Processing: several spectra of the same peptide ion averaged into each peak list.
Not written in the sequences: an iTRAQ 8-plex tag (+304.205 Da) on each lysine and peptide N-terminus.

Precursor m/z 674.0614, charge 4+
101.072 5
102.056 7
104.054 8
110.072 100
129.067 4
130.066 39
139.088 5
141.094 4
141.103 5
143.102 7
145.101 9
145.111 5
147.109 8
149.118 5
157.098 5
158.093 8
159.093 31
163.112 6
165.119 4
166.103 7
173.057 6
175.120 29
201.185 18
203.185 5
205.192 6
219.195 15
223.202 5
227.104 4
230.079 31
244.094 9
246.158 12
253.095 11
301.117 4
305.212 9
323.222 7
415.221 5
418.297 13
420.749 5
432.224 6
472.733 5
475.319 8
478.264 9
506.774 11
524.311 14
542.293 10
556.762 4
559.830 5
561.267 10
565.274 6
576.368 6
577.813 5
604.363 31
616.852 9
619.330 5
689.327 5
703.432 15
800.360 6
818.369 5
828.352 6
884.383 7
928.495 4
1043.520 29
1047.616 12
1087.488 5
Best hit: IGEVHDGAATMDWMEQEQERG
Assignment confidence: 0.90
Modified residues: only the fixed ones
Elemental formula: C105[13C]7H173N32[15N]O40S2
Calculated mass: 2692.2164 Da
Explained intensity: 41%
Bond coverage: 9 of 20
Protein's organism: Escherichia coli
Interpreted peaks:
  101.072 immonium Q
  102.056 immonium E
  104.054 immonium M
  110.072 immonium H
  159.093 immonium W
  244.094 internal-DGA
  305.212 cleaved tag
  418.297 b1
  420.749 b5++
  475.319 b2
  478.264 b6++
  506.774 b7++
  542.293 b8++
  576.368 a3
  577.813 b9++
  604.363 b3
  619.330 b10-H2O++
  703.432 b4

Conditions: The specimen is from Escherichia coli. Fragment ions were generated by HCD.